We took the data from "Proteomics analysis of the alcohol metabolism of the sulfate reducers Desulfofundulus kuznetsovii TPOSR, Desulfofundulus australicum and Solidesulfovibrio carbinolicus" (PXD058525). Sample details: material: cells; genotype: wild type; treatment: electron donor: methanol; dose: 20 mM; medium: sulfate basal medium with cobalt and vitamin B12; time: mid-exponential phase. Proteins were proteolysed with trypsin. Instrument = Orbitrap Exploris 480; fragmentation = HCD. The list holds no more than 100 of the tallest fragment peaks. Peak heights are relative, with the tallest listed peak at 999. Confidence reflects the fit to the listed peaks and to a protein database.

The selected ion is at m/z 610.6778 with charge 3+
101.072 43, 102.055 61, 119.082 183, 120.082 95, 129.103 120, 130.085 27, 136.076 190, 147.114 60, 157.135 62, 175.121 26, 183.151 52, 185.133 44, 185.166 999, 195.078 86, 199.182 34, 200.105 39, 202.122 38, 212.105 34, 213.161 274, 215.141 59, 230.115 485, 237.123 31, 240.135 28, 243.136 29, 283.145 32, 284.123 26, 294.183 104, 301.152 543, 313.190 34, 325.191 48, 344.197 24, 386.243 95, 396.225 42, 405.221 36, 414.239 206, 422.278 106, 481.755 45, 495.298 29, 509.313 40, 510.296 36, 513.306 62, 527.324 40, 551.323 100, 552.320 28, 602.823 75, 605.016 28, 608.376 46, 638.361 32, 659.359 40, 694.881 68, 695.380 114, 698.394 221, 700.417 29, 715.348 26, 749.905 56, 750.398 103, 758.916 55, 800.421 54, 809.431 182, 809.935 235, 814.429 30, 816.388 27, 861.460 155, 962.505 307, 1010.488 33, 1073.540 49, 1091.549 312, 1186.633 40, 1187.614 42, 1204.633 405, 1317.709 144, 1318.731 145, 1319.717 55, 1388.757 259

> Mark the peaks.
185.166 -> a2, 301.152 -> TQA internal, 230.115 -> TQ internal, 1204.633 -> y9, 1091.549 -> y8, 962.505 -> y7, 213.161 -> b2, 1388.757 -> y11, 809.935 -> y13^2 M+1, 698.394 -> y5, 414.239 -> ITQA internal, 136.076 -> imm. Y, 809.431 -> y13^2, 861.460 -> y6, 1317.709 -> y10, 129.103 -> y1-H2O, 695.380 -> y11^2 M+1, 422.278 -> y3, 294.183 -> y2, 750.398 -> y12-NH3^2, 551.323 -> y4, 120.082 -> imm. F, 602.823 -> y9^2, 694.881 -> y11^2, 513.306 -> b5, 102.055 -> imm. E, 147.114 -> y1, 215.141 -> IT internal, 749.905 -> y12-H2O^2, 758.916 -> y12^2, 800.421 -> y13-H2O^2, 1073.540 -> y8-H2O, 608.376 -> b6-H2O, 481.755 -> y7^2, 101.072 -> imm. Q, 1187.614 -> y9-NH3, 1186.633 -> y9-H2O, 659.359 -> y10^2, 200.105 -> QA internal, 202.122 -> TQ-CO internal, 313.190 -> QAI internal, 212.105 -> TQ-H2O internal, 495.298 -> b5-H2O, 243.136 -> LE internal, 130.085 -> y1-NH3

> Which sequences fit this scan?
VITQAILETYFEKFK (99%)

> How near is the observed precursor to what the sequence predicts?
Calc. m/z 610.6731, error +7.7 ppm.